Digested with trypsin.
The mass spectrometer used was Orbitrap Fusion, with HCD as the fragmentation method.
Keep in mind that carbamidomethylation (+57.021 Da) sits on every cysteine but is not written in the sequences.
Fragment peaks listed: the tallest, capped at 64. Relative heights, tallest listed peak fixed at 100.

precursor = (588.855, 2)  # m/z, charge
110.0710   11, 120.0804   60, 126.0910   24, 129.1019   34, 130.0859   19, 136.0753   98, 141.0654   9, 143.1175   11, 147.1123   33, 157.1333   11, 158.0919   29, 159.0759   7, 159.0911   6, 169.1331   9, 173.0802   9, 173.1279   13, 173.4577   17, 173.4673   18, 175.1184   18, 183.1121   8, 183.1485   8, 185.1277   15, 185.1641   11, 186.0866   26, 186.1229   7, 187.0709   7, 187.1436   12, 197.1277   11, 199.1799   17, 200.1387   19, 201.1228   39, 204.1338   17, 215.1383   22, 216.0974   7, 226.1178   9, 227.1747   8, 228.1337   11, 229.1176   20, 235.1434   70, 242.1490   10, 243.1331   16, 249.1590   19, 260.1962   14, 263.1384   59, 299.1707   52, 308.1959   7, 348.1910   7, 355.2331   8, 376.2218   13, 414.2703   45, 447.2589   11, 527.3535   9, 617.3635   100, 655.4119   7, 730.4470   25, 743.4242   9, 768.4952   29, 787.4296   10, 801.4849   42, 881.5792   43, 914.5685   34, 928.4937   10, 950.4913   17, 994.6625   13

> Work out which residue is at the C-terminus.
Lysine (K)

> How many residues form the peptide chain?
10 residues long.

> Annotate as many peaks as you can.
y5 (617.36) | immonium Y (136.08) | a2 (235.14) | b2 (263.14) | y7 (801.48) | y8 (914.57) | y1-H2O (129.10) | y1 (147.11) | y6 (730.45) | y1-NH3 (130.09) | b3 (376.22) | b4 (447.26) | int(YIA) (348.19) | int(LPP) (308.20)

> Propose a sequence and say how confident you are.
VYIALPPLYK - 98%

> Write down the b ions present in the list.
b2, b3 and b4.

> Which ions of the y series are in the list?
y1, y5, y6, y7 and y8.